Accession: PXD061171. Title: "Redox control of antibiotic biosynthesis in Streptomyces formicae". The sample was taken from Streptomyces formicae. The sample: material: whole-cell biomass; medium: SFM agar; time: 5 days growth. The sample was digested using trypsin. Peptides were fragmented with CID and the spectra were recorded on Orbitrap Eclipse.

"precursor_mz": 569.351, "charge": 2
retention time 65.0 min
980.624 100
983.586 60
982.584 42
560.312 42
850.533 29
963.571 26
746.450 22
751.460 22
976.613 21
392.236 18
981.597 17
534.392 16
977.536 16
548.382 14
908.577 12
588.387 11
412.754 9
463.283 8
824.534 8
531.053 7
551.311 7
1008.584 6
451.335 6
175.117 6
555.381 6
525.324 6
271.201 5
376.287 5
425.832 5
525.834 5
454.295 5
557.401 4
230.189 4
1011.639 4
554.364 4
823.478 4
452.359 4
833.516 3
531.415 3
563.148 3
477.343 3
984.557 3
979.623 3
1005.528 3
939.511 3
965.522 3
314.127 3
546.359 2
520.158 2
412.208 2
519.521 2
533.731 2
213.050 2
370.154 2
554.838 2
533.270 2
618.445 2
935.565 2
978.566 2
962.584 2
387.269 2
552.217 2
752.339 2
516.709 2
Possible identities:
1) [+304.2071]-SPVYVLR (very strong, 98%)
Mods: a TMTpro tag on the N-terminus
Formula: C47[13C]7H89N11[15N]2O13
Explained intensity: 21%
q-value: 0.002
Source protein: TraB protein (KY5_2571, A0A291Q7A6)
Protein's organism: Streptomyces formicae
Assignments: 175.117 (y1) | 387.269 (y3) | 392.236 (b1) | 588.387 (b3) | 746.450 (y6) | 751.460 (b4) | 850.533 (b5) | 963.571 (b6)